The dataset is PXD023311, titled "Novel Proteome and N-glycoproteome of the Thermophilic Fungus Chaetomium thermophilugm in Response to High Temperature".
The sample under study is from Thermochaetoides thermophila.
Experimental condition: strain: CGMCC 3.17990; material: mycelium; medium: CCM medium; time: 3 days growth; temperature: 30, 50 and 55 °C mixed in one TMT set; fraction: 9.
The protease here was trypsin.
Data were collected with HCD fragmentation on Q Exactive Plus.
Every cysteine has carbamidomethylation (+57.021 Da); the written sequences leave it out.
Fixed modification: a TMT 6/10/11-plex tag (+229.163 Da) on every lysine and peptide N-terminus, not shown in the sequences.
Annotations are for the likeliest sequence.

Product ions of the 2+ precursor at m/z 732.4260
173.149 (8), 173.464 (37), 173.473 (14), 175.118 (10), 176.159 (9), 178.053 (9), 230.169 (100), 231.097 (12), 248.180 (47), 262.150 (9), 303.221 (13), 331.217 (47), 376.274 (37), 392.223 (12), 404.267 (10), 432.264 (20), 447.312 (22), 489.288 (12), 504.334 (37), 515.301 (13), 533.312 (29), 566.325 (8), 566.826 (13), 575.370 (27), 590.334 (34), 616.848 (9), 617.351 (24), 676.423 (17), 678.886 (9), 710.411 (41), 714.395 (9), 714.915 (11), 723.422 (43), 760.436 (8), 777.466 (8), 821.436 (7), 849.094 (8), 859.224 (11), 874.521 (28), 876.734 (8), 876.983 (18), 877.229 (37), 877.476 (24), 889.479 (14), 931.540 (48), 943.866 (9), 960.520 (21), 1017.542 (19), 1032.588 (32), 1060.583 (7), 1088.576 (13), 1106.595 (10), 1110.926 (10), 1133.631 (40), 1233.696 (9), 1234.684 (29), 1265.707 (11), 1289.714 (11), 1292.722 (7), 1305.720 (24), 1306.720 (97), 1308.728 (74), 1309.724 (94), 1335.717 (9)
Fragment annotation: 376.27 y1 +K, 447.31 y2 +A, 504.33 y3 +G, 575.37 y4 +A, 676.42 y5 +T, 777.47 y6 +T, 874.52 y7 +P, 931.54 y8 +G, 1032.59 y9 +T, 1133.63 y10 +T, 331.22 b1 +T, 432.26 b2 +T, 533.31 b3 +T, 590.33 b4 +G, 889.48 b7 +PTT, 960.52 b8 +A, 1017.54 b9 +G, 1088.58 b10 +A, 760.44 y6-NH3, 515.30 b3-H2O, 303.22 a1, 404.27 a2, 1060.58 a10, 723.42 prec-H2O^2, 230.17 cleaved tag
Possible sequences:
* TTTGPTTAGAK, probability 0.99
Calculated monoisotopic mass: 1462.8397 Da; Intensity explained: 46%; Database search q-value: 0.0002; From protein: Bromo domain-containing protein (CTHT_0015200, G0S1X6); Residues: 1149-1159